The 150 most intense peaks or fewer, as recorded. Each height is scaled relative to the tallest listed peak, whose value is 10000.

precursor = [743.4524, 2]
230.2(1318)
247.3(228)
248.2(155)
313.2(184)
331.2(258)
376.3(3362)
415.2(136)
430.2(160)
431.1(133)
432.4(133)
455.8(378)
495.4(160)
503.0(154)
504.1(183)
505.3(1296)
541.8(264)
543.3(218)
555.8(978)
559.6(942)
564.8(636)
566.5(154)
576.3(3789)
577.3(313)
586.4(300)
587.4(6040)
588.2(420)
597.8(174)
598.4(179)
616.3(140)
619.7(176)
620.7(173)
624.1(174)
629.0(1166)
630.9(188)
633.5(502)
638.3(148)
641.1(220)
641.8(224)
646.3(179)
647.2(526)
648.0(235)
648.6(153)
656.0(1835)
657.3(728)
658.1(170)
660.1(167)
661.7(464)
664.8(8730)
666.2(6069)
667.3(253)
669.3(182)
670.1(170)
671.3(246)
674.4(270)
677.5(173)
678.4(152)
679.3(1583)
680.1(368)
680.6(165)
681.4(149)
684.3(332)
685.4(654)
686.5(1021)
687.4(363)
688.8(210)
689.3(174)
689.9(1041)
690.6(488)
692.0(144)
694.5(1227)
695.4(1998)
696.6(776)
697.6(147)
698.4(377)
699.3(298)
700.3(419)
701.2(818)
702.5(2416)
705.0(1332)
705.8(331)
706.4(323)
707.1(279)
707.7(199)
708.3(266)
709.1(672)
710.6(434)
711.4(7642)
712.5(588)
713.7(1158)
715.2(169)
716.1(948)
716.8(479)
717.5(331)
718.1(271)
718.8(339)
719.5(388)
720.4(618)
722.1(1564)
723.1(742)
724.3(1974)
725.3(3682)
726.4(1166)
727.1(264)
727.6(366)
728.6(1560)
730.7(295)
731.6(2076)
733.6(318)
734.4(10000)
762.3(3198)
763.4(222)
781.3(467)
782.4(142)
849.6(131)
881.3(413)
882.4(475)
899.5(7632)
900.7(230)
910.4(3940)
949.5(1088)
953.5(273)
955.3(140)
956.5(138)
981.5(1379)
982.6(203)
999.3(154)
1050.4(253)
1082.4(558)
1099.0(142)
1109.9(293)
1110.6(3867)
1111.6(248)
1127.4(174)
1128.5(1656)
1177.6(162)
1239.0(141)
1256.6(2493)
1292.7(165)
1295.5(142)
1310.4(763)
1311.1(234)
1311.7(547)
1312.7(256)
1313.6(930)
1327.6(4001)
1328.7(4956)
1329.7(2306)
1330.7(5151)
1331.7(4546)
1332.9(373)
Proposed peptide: [TMT6plex]-K[TMT6plex]HGEAEK[TMT6plex] [confident]
Chemical formula: C57[13C]12H115N14[15N]3O18 | Theoretical neutral mass: 1484.8920 Da | Mass error: -1.2 ppm | Explained intensity: 30% | Organism: Mus musculus | Measured neutral mass: 1484.890 Da | Order taken from the database: G3-E4
Identified fragments: y1 at 376.3, y2 at 505.3, b6^2 at 555.8, y3 at 576.3, y3 isotope at 577.3, b1 at 587.4, b1 isotope at 588.2, b2-H2O at 706.4, precursor-H2O^2 at 734.4, y5 at 762.3, y6-H2O at 881.3, y6-NH3 at 882.4, y6 at 899.5, b4 at 910.4, b5 at 981.5, b5 isotope at 982.6, b6 at 1110.6, b6 isotope at 1111.6

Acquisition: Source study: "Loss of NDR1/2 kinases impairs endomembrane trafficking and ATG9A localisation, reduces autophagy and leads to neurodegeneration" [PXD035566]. The sample comes from Mus musculus. Experimental condition: strain: C57BL/6J background; material: hippocampus; time: postnatal day 20; extract: total proteome (phospho-enrichment flow-through), high-pH reversed-phase fraction; tmt mix: 5 control and 5 Ndr1/2 double knockout hippocampi; fraction: high-pH fraction 4. Digestion protease: trypsin. The instrument was Orbitrap Eclipse, and the fragmentation method was CID. Fragment m/z values are accurate only to about 0.5.